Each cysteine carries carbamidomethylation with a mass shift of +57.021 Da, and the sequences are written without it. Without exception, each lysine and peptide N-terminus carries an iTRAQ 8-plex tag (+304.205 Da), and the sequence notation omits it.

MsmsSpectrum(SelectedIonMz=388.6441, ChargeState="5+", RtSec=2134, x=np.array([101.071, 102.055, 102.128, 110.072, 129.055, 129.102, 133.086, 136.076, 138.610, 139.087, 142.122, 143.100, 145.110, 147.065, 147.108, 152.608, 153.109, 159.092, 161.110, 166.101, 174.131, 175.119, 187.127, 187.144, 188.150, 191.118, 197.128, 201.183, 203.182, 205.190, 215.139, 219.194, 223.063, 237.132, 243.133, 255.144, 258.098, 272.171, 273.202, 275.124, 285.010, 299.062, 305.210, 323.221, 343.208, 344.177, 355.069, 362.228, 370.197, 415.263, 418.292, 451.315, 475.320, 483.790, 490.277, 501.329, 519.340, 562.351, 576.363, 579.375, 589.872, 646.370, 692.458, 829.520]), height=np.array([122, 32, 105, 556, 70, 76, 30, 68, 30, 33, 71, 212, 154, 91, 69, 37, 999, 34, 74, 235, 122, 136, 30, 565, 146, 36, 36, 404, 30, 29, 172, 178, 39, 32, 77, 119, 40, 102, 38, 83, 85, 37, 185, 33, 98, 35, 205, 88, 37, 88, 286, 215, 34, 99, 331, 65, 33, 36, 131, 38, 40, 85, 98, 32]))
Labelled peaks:
451.32: y1 +K
579.38: y2 +Q
692.46: y3 +I
829.52: y4 +H
415.26: y4²⁺
483.79: y5²⁺ +H
589.87: y7²⁺ +LV
418.29: b1 +L
519.34: b2 +T
562.35: y2-NH3
501.33: b2-H2O
344.18: internal-TIE
101.07: immonium Q
102.06: immonium E
110.07: immonium H
305.21: whole tag
Possible identities:
1. LTIELVHHIQK - very high, 99%
Modified residues: only the fixed ones
Calculated monoisotopic mass: 1938.1876 Da
Explained intensity: 25%
Backbone bonds with an ion: 8 of 10
Protein's organism: Ctenopharyngodon idella
Measured neutral mass: 1938.184 Da

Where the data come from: Cleavage enzyme: trypsin. The instrument was Q Exactive.